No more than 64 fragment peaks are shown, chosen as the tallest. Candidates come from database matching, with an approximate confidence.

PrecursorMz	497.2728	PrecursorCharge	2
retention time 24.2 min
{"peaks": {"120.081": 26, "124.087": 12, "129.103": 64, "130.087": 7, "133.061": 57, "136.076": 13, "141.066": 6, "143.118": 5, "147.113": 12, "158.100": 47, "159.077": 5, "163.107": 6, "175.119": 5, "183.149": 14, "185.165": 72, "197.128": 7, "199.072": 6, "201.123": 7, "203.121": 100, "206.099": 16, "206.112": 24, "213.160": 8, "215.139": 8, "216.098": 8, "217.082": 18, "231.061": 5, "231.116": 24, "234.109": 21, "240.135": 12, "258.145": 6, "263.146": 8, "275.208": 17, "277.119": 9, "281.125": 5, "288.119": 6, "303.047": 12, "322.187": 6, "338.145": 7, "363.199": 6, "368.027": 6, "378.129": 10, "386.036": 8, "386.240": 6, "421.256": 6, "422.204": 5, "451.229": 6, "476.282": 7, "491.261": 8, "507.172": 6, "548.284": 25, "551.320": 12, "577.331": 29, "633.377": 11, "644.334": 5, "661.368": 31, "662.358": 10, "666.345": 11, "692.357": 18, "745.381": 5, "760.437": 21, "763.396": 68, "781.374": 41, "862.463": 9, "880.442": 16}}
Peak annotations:
ion	m/z
y1+	147.113
y2+	275.208
y4+	551.320
y5+	666.345
y6+	781.374
y7+	880.442
b2+	213.160
y1-H2O+	129.103
y1-NH3+	130.087
y3-H2O+	386.240
a2+	185.165
int. DDF	378.129
int. DDFE	507.172
F immonium	120.081
Top candidate: LVDDFEKK
ID confidence: 0.90
Modified residues: none | Molecular formula: C45H72N10O15 | Explained intensity: 29% | Backbone bonds with an ion: 6 of 7 | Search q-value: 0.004 | Protein: ATP synthase peripheral stalk subunit d, mitochondrial (ATP5PD, O75947) | Residues: 66-73 | Organism: Homo sapiens | Measured neutral mass: 992.531 Da | Specificity: one end was not made by the enzyme | Order not fixed by the main ion series: F5-E6

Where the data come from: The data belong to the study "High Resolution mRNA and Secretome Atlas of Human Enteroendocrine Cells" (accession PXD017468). organism=Homo sapiens. Human gut organoids were induced to form enteroendocrine cells by transient NEUROG3 expression to map the hormones and peptides these cells secrete. Conditioned media from forskolin-stimulated organoids were split by a 10 kDa filter, and the endogenous peptide filtrate was analysed by LC-MS. Ileal enteroendocrine organoid secretomes are compared with control organoids in triplicate. Sample details: material: organoid conditioned medium; treatment: forskolin; dose: 10 µM; time: 24 h secretion after 5 days differentiation; extract: 10 kDa filtrate, endogenous peptides. Proteins were proteolysed with trypsin. For these measurements the instrument was Q Exactive HF and fragmentation was done by HCD.